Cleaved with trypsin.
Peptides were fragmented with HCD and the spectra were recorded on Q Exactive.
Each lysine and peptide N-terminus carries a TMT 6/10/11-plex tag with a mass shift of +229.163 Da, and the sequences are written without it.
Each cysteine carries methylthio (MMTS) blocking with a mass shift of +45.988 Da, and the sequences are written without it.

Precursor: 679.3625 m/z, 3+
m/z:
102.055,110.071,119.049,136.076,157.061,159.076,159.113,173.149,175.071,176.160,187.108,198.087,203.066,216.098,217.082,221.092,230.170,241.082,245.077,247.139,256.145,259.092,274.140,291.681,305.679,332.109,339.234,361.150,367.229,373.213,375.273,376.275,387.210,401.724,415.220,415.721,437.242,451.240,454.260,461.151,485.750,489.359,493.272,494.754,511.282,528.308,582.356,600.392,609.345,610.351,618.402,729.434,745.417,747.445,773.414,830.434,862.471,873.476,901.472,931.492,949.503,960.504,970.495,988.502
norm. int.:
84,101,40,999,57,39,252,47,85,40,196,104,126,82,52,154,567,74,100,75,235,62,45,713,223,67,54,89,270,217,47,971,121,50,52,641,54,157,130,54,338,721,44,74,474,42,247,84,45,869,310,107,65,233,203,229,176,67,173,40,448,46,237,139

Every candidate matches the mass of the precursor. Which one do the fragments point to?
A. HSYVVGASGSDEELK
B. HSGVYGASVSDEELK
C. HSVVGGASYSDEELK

Option: B; peptide: HSGVYGASVSDEELK.

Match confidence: 99%
Marked peaks: 376.275 y1 | 489.359 y2 | 618.402 y3 | 747.445 y4 | 862.471 y5 | 949.503 y6 | 367.229 b1 | 454.260 b2 | 511.282 b3 | 256.145 b3++ | 610.351 b4 | 305.679 b4++ | 773.414 b5 | 387.210 b5++ | 830.434 b6 | 415.721 b6++ | 901.472 b7 | 451.240 b7++ | 988.502 b8 | 494.754 b8++ | 600.392 y3-H2O | 729.434 y4-H2O | 931.492 y6-H2O | 493.272 b3-H2O | 247.139 b3-H2O++ | 970.495 b8-H2O | 485.750 b8-H2O++ | 339.234 a1 | 582.356 a4 | 745.417 a5 | 873.476 a7 | 960.504 a8 | 159.076 internal AS | 159.113 internal SV-CO | 175.071 internal SD-CO | 187.108 internal SV | 198.087 internal GAS-H2O | 203.066 internal SD | 216.098 internal GAS | 217.082 internal DE-CO | 221.092 internal YG | 241.082 internal EE-H2O | 245.077 internal DE | 259.092 internal EE | 274.140 internal SVS | 332.109 internal SDE | 461.151 internal SDEE | 102.055 immonium E | 110.071 immonium H | 136.076 immonium Y | 230.170 cleaved tag